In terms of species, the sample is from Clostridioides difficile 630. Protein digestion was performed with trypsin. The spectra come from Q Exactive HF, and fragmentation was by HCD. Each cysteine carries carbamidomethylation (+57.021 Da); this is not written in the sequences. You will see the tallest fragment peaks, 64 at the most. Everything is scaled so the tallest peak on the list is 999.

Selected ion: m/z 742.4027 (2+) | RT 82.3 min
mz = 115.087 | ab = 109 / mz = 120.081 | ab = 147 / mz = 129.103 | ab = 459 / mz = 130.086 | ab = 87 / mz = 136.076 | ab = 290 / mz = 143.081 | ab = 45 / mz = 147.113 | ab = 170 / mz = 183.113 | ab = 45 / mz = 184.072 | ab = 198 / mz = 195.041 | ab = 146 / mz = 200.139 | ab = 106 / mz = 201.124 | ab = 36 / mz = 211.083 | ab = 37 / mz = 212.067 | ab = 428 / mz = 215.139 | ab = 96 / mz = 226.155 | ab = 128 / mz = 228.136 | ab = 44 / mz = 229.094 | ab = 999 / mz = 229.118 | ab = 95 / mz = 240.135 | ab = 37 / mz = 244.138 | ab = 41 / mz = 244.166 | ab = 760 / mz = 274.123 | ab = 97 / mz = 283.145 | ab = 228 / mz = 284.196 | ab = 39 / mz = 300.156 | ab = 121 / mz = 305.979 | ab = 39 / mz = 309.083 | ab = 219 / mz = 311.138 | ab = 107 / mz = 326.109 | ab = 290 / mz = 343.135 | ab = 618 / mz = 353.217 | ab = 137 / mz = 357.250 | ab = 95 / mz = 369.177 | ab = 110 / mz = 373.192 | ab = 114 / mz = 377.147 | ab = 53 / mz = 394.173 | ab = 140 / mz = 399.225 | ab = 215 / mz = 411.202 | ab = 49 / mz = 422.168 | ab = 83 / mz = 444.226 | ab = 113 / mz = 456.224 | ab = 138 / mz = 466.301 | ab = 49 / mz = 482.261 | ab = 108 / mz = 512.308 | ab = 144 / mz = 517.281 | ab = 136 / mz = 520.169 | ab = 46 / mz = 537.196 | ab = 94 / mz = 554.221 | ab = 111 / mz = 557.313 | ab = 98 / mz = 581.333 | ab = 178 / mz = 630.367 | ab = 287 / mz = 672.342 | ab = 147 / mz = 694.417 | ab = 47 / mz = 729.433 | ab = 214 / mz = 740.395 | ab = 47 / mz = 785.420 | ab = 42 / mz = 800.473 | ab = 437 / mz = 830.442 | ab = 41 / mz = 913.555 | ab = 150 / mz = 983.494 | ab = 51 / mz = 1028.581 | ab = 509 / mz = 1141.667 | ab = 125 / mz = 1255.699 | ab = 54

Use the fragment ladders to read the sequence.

The precursor, m/z 742.4027 with charge state 2+, has neutral mass 1482.791 Da.

y-ion ladder, read starting at the C-terminus, from H2O plus a proton (19.018):
y1 147.113: +128.095 = K
y2 244.166: +97.053 = P
y3 357.250: +113.084 = L/I
y4 517.281: +160.031 = C(+57.02)
y5 630.367: +113.086 = L/I
y6 729.433: +99.066 = V
y7 800.473: +71.040 = A
y8 913.555: +113.082 = L/I
y9 1028.581: +115.026 = D
y10 1141.667: +113.086 = L/I
y11 1255.699: +114.032 = N
Beyond the last y ion, up to the whole peptide (MH+): 228.10 = tentatively D + L/I, or E + V, or M + P, or N + N, order unknown

In the b series, reading runs from the N-terminus and begins at a proton (1.007):
b2 229.094: +228.087 = tentatively M + P, or N + N, order unknown
b3 343.135: +114.041 = N
b4 456.224: +113.089 = L/I

Combined: [228.087]NLDLAVLCLPK. These steps give only the mass of each gap. L = Leu or Ile.

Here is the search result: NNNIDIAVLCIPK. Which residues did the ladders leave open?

NN accounts for the 228.087 gap (calc. 228.086).
The whole peptide comes to 1482.786 Da, against 1482.791 measured.

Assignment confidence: confident
Peak assignments:
| m/z | ion |
|---|---|
| 147.113 | y1 |
| 244.166 | y2 |
| 357.250 | y3 |
| 517.281 | y4 |
| 630.367 | y5 |
| 729.433 | y6 |
| 800.473 | y7 |
| 913.555 | y8 |
| 1028.581 | y9 |
| 1141.667 | y10 |
| 1255.699 | y11 |
| 229.094 | b2 |
| 343.135 | b3 |
| 456.224 | b4 |
| 129.103 | y1-H2O |
| 130.086 | y1-NH3 |
| 226.155 | y2-H2O |
| 211.083 | b2-H2O |
| 212.067 | b2-NH3 |
| 326.109 | b3-NH3 |
| 554.221 | b5-NH3 |
| 200.139 | internal-NI-CO |
| 201.124 | internal-ID-CO |
| 228.136 | internal-NI |
| 229.118 | internal-ID |
| 274.123 | internal-LC |
| 284.196 | internal-IAV |
| 300.156 | internal-DIA |
| 373.192 | internal-VLC |
| 399.225 | internal-DIAV |
| 444.226 | internal-AVLC |